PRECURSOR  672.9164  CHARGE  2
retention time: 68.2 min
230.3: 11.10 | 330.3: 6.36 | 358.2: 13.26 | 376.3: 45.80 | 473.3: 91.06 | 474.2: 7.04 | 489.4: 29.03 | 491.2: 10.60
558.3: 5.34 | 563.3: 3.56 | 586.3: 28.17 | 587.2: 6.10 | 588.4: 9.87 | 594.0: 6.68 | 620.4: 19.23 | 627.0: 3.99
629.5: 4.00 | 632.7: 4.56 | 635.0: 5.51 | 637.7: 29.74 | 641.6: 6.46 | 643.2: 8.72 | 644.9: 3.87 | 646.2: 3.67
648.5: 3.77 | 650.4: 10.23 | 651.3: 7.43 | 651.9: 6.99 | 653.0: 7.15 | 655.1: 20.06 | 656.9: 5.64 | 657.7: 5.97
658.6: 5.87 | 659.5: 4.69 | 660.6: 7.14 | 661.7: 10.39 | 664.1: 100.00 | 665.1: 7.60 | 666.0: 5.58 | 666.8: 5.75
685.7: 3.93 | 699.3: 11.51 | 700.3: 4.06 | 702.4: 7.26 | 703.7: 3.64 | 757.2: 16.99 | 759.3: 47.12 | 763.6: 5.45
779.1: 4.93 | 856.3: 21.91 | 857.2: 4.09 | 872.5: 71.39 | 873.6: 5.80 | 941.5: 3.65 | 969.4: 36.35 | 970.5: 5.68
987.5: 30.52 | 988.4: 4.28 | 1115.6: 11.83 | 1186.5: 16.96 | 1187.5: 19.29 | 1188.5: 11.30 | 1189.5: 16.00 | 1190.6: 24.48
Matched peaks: y1 +K(tmt) = 376.3, y2 +I = 489.4, y3 +V = 588.4, y4 +N = 702.4, y5 +G = 759.3, y6 +I = 872.5, y7 +D = 987.5, b2 +(tmt)-QD = 473.3, b3 +I = 586.3, b4 +G = 643.2, b5 +N = 757.2, b6 +V = 856.3, b7 +I = 969.4, a1 = 330.3, a3 = 558.3, a7 = 941.5, b1 or y1-H2O = 358.2, precursor-H2O++ = 664.1, b2 iso1 = 474.2, b3 iso1 = 587.2, b6 iso1 = 857.2, y6 iso1 = 873.6, y7 iso1 = 988.4
Plausible peptides:
* (tmt)-QDIGNVIK(tmt) (firm)
Modifications: a TMT 6/10/11-plex tag on the N-terminus and a TMT 6/10/11-plex tag on K8; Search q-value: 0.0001; From protein: VPS10 domain-containing receptor SorCS3 (Sorcs3, Q8VI51); Observed mass: 1343.818 Da; Order taken from the database: none

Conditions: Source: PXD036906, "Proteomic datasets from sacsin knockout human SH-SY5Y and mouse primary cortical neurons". The sample was taken from Mus musculus. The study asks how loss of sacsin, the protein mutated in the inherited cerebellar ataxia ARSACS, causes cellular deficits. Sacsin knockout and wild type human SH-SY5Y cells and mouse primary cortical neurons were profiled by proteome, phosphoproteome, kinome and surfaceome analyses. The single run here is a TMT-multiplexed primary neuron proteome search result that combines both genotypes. Proteins were subjected to digestion with trypsin. Fragment ions were generated by CID. Fragment m/z values are accurate only to about 0.5.